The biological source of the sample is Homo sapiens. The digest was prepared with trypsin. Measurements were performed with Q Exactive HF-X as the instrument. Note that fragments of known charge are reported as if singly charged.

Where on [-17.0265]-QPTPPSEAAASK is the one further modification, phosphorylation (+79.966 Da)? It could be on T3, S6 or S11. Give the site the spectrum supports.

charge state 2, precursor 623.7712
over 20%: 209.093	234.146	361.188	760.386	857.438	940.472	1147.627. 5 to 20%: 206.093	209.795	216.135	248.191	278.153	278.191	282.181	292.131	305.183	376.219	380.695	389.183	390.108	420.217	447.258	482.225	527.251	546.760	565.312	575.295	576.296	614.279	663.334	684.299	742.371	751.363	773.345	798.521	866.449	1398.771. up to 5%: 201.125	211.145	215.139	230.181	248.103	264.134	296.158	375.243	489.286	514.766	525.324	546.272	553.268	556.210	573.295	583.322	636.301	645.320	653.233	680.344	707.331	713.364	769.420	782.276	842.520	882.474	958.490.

T3 accounts for y7 at 663.334, y8 at 760.386 and y9 at 857.438, which S6 cannot do. y2 at 234.146, y8 at 760.386 and y9 at 857.438: consistent with T3, not with S11. The position is T3, as in [-17.0265]-QPT[+79.9663]PPSEAAASK.

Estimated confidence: near certain, 99%
Assigned peaks: 234.146 = y2, 305.183 = y3, 376.219 = y4, 447.258 = y5, 576.296 = y6, 663.334 = y7, 760.386 = y8, 380.695 = y8++, 857.438 = y9, 209.093 = b2, 390.108 = b3, 216.135 = y2-H2O, 645.320 = y7-H2O, 742.371 = y8-H2O, 420.217 = y9-H2O++, 940.472 = y10-H3PO4, 292.131 = b3-H3PO4, 389.183 = b4-H3PO4, 653.233 = b6-H2O, 782.276 = b7-H2O, 773.345 = b8-H3PO4, 482.225 = int PPSEA, 527.251 = int PSEAAA